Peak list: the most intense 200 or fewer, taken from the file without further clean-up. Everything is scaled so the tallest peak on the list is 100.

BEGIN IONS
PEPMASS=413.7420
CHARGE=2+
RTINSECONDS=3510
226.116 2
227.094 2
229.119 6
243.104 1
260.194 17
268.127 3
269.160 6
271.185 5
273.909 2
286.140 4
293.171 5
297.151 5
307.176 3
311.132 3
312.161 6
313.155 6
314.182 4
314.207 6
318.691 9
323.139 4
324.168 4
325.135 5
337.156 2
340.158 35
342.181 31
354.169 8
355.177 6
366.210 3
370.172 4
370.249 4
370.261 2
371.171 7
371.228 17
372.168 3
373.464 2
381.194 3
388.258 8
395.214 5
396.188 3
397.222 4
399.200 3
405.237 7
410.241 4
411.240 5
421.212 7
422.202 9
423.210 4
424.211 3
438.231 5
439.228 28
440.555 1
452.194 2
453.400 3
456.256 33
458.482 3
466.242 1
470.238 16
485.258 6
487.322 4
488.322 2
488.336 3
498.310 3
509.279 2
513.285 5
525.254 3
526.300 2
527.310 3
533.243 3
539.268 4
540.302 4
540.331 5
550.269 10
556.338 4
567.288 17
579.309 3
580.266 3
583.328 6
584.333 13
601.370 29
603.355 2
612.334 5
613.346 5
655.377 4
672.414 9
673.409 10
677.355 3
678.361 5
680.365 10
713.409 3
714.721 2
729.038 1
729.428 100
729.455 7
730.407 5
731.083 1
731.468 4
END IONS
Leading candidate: PGANVQIK
Probability correct: 99%
Not ruled out: none close
Modified residues: none; Elemental formula: C36H63N11O11; Calculated mass: 825.4709 Da; Error: -1.7 ppm; Intensity explained: 48%; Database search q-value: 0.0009; Termini: one end was not made by the enzyme; Residues the ladder does not order: none
Fragment matches: 226.116 b3, 260.194 y2, 323.139 b4-NH3, 340.158 b4, 371.228 y3-NH3, 388.258 y3, 405.237 prec-NH3^2+, 421.212 b5-H2O, 422.202 b5-NH3, 439.228 b5, 487.322 y4, 488.322 y4 isotope, 550.269 b6-NH3, 567.288 b6, 584.333 y5-NH3, 601.370 y5, 655.377 y6-NH3, 672.414 y6, 680.365 b7, 729.428 y7

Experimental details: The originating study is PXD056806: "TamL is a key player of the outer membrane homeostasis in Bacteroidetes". Derived from Flavobacterium johnsoniae. The sample: medium: CYE medium. The proteins had been digested by trypsin. Data were collected on timsTOF Pro.